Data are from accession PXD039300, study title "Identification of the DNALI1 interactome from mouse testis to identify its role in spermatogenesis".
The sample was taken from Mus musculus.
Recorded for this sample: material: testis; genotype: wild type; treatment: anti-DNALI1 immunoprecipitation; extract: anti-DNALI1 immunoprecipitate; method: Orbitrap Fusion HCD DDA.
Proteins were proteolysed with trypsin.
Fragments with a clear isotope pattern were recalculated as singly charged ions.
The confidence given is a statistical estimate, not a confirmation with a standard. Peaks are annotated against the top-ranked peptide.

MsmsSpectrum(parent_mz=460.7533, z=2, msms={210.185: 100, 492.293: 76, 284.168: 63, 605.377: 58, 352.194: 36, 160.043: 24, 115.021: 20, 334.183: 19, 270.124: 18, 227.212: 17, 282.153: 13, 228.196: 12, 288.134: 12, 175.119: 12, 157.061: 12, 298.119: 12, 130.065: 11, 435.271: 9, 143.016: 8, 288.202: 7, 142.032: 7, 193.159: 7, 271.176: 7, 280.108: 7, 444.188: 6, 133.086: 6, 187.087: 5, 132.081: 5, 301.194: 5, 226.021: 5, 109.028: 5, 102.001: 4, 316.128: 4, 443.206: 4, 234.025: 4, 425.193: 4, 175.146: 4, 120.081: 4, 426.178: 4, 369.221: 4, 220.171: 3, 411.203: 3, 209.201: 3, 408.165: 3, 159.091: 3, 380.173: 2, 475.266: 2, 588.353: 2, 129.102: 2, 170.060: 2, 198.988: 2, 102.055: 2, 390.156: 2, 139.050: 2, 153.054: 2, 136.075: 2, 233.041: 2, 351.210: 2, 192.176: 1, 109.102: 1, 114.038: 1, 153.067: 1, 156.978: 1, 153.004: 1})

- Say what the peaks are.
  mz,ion
175.119,y1 +R
288.202,y2 +I
435.271,y3 +F
492.293,y4 +G
605.377,y5 +L
316.128,b2 +EW
271.176,y2-NH3
475.266,y4-NH3
588.353,y5-NH3
298.119,b2-H2O
411.203,b3-H2O
102.055,a1
288.134,a2
120.081,imm F
159.091,imm W

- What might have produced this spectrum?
  EWLGFIR
Chance of being right: 0.99
Alternatives: none close

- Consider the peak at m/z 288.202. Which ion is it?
  You are looking at y2 at m/z 288.202, which corresponds to the last 2 residues (IR), charge 1+.